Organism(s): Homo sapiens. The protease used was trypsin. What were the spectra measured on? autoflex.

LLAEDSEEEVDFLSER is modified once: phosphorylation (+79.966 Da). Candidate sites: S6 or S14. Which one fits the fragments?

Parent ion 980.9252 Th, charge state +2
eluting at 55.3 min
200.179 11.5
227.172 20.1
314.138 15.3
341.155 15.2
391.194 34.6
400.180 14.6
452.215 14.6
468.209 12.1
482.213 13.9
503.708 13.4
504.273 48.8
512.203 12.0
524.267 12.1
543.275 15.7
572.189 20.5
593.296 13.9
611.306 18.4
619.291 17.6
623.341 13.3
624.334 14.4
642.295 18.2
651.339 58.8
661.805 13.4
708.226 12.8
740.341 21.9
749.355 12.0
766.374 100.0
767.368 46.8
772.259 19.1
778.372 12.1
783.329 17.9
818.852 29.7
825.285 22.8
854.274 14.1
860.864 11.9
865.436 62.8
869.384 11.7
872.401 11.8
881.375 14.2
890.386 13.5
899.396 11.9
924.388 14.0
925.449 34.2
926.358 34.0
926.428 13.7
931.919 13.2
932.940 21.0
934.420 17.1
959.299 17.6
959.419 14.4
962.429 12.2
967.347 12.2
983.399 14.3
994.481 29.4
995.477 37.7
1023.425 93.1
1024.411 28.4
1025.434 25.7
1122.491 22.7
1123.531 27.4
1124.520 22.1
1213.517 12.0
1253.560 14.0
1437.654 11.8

The modified site is S6, giving LLAEDS[+79.9663]EEEVDFLSER. On the basis of y5 at 651.339, y6 at 766.374 and y7 at 865.436, the site that fits is S6, not S14.

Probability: 99%
Fragment assignments: 766.374 is y6 | 865.436 is y7 | 651.339 is y5 | 504.273 is y4 | 391.194 is y3 | 818.852 is y14-H3PO4²⁺ | 994.481 is y8 | 1123.531 is y9 | 740.341 is b7-H3PO4 | 227.172 is b2 | 611.306 is b6-H3PO4 | 783.329 is y13-H3PO4²⁺ | 924.388 is y15²⁺ | 931.919 is precursor-H3PO4²⁺ | 967.347 is b8 | 524.267 is b5-H2O | 749.355 is y6-NH3 | 869.384 is b8-H3PO4